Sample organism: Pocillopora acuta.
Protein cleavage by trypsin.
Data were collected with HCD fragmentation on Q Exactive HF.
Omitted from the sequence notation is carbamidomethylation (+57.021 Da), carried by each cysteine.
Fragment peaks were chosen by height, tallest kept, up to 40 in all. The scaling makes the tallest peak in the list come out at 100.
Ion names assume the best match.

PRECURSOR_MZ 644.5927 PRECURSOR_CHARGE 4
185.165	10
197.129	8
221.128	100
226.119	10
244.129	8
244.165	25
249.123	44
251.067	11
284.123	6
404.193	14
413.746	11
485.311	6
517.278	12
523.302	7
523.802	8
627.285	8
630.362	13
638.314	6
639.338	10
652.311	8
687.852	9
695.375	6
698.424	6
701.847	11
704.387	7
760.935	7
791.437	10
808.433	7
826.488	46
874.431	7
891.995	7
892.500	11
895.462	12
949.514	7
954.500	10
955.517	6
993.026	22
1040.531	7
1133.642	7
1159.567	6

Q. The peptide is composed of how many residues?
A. Its length is 23 residues.

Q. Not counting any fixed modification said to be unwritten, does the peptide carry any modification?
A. No, none.

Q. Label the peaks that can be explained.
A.
y2 +PK: 244.165
y3 +C: 404.193
y4 +I: 517.278
y5 +I: 630.362
y7 +PV: 826.488
y7^2+: 413.746
y10 +AHV: 1133.642
y12^2+ +HH: 704.387
y13^2+ +L: 760.935
y15^2+ +YV: 891.995
y16^2+ +D: 949.514
y17^2+ +S: 993.026
y18^3+ +V: 695.375
b2 +TF: 249.123
y9-NH3^2+: 523.302
a2: 221.128
internal VP: 197.129
internal VGS-H2O: 226.119
internal VGS: 244.129
y9-NH3^2+ M+1: 523.802
y15^2+ M+1: 892.500

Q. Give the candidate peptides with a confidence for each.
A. TFVGSVSDYVLHHAHVPVIICPK
Confidence: confident

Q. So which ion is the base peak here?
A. The signal at m/z 221.128 corresponds to a2, namely the first 2 residues (TF), charge 1+, minus CO.

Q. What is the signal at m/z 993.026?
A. m/z 993.026 is assigned as y17^2+, that is, the last 17 residues (SDYVLHHAHVPVIICPK), charge 2+.